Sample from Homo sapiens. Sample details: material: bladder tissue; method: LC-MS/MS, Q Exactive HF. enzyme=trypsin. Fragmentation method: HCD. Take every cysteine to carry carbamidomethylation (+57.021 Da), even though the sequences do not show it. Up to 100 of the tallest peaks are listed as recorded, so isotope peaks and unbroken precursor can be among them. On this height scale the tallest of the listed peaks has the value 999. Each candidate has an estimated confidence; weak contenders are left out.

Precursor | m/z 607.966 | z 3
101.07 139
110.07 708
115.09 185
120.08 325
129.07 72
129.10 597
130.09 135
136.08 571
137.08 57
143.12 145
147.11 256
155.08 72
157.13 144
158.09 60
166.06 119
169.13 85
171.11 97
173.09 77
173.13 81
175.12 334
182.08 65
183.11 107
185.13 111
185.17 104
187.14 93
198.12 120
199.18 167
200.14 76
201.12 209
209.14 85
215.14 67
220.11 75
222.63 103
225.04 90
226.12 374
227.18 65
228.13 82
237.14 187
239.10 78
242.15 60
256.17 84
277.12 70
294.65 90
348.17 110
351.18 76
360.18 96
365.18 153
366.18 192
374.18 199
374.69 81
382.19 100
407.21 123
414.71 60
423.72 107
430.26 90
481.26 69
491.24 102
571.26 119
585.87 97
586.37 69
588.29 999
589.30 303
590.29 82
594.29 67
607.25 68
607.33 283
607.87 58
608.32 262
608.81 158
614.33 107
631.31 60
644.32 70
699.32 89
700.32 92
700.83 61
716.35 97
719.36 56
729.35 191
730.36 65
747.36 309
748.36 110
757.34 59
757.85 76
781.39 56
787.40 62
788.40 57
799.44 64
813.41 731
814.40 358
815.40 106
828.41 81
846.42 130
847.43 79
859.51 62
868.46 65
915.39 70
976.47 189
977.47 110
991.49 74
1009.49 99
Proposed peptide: Q(+0.98)VHPFHVYPQPGMQR (0.99)
Chemical formula: C83H120N24O21S
Monoisotopic mass: 1820.8781 Da
Explained intensity: 60%
Taxon: Homo sapiens
Residues the ladder does not order: Q1-H3, P4-H6, G12-Q14
Peak annotations: imm Q (101.07), imm H (110.07), imm F (120.08), imm Y (136.08), imm Y isotope (137.08), int(PG) (155.08), y1-NH3 (158.09), y1 (175.12), int(PQ-CO) (198.12), a2 (201.12), int(VH-CO) (209.14), int(PQ) (226.12), int(VH) (237.14), y5(2+) (294.65), b3-H2O (348.17), b6-H2O(2+) (365.18), b3 (366.18), b6(2+) (374.18), b6(2+) isotope (374.69), int(HPF) (382.19), y7(2+) (407.21), b7-H2O(2+) (414.71), b7(2+) (423.72), int(VHPF) (481.26), y4 (491.24), y5-NH3 (571.26), y5 (588.29), y5 isotope (589.30), int(PFHVY) (644.32), y6-NH3 (699.32), y6 (716.35), a6 (719.36), b6-H2O (729.35), b6-H2O isotope (730.36), b6 (747.36), b6 isotope (748.36), y7 (813.41), y7 isotope (814.40), b7-H2O (828.41), b7 (846.42), b7 isotope (847.43), y8 (976.47), y8 isotope (977.47), b8-H2O (991.49), b8 (1009.49)